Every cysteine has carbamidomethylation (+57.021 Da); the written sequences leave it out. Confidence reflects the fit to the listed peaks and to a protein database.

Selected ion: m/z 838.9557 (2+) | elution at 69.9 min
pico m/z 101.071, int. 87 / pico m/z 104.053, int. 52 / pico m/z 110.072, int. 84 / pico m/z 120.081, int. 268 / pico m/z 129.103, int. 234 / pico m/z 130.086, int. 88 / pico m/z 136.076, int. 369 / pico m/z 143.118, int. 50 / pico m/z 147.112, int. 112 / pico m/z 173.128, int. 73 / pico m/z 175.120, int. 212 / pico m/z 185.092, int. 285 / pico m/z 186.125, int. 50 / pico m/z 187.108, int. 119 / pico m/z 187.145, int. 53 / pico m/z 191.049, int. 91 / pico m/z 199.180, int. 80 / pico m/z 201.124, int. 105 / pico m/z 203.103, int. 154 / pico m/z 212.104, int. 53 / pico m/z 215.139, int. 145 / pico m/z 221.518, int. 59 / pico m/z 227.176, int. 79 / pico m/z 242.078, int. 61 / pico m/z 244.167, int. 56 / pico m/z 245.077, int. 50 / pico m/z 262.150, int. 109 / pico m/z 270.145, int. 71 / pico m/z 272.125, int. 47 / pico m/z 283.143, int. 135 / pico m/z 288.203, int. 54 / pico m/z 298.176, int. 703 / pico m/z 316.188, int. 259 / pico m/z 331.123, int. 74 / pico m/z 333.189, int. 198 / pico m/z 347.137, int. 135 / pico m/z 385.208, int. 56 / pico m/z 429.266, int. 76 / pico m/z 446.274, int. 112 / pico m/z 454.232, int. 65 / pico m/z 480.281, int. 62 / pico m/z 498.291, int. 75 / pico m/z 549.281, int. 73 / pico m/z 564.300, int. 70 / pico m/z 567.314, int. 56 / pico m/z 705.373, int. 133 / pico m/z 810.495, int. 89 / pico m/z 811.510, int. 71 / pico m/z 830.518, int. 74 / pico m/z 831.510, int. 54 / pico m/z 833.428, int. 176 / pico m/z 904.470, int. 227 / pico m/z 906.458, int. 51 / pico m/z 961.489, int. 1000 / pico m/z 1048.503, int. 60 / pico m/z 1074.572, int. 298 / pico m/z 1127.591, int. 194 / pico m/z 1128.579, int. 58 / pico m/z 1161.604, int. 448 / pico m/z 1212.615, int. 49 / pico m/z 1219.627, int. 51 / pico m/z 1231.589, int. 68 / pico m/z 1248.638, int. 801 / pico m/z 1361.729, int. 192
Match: TTLLSSLGAQCVIASR (99%)
Mods: only the fixed ones | Formula: C70H125N21O24S | Precursor error: +2.5 ppm | Organism: Homo sapiens | Order taken from the database: C11-V12
What each peak is: 175.120 y1, 262.150 y2, 333.189 y3, 446.274 y4, 705.373 y6, 833.428 y7, 904.470 y8, 961.489 y9, 1074.572 y10, 1161.604 y11, 1248.638 y12, 1361.729 y13, 203.103 b2, 316.188 b3, 429.266 b4, 185.092 b2-H2O, 298.176 b3-H2O, 498.291 b5-H2O, 173.128 int(LS-CO), 187.145 int(TL-CO), 199.180 int(LL-CO), 201.124 int(LS), 215.139 int(TL), 227.176 int(LL), 101.071 Q immonium

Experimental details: Biological source: Homo sapiens. Sample details: material: liver tissue; method: LC-MS/MS, Q Exactive HF. Fragment ions were generated by HCD.